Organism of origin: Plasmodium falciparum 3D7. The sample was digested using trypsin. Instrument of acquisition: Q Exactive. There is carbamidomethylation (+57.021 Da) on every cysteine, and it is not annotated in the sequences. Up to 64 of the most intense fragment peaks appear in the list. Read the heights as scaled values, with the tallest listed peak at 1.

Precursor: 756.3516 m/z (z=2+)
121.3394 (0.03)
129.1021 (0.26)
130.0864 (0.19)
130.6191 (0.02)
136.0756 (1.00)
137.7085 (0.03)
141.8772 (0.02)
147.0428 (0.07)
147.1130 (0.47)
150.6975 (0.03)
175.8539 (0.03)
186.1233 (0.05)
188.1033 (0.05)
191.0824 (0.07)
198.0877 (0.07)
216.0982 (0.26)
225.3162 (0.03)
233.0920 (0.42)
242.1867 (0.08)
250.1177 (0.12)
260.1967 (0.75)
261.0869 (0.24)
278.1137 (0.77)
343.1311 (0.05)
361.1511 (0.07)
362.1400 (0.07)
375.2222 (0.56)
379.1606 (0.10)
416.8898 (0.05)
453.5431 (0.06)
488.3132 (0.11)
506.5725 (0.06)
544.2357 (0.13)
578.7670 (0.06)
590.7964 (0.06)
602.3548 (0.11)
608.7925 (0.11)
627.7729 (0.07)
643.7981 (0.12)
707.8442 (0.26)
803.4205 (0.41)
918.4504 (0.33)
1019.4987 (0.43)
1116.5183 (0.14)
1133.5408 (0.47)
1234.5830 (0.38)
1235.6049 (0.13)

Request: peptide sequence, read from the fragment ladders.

At charge 2+, a precursor m/z of 756.3516 gives a neutral mass of 1510.689 Da.

With water plus a proton (19.018) as the starting point, the y ladder from the C-terminus reads:
y1 147.1130: +128.0952 = K
y2 260.1967: +113.0837 = L/I
y3 375.2222: +115.0255 = D
y4 488.3132: +113.0910 = L/I
y5 602.3548: +114.0416 = N
y7 803.4205: +201.0657 = tentatively N + S, order unknown
y8 918.4504: +115.0299 = D
y9 1019.4987: +101.0483 = T
y10 1133.5408: +114.0421 = N
y11 1234.5830: +101.0422 = T
Beyond the last y ion, up to the whole peptide (MH+): 277.11 = tentatively N + Y, order unknown

b ladder (N-terminus first), start = proton (1.007):
b2 278.1137: +277.1064 = tentatively N + Y, order unknown
b3 379.1606: +101.0469 = T

Sequence with mass gaps: (277.1064 Da)TNTD(201.0657 Da)NLDLK. Leu and Ile weigh the same, so both are written L.

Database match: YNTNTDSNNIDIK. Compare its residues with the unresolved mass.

YN weighs 277.106, for the gap of 277.1064.
SN weighs 201.075, for the gap of 201.0657.
Its calculated mass is 1510.690 Da, and the precursor gives 1510.689.

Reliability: near certain
Ion assignments: 129.10 [y1-H2O], 130.09 [y1-NH3], 136.08 [imm Y], 147.11 [y1], 188.10 [internal NT-CO], 198.09 [internal NT-H2O], 216.10 [internal NT], 242.19 [y2-H2O], 250.12 [a2], 260.20 [y2], 261.09 [b2-NH3], 278.11 [b2], 361.15 [b3-H2O], 362.14 [b3-NH3], 375.22 [y3], 379.16 [b3], 488.31 [y4], 602.35 [y5], 608.79 [y11-H2O^2+], 803.42 [y7], 918.45 [y8], 1019.50 [y9], 1116.52 [y10-NH3], 1133.54 [y10], 1234.58 [y11]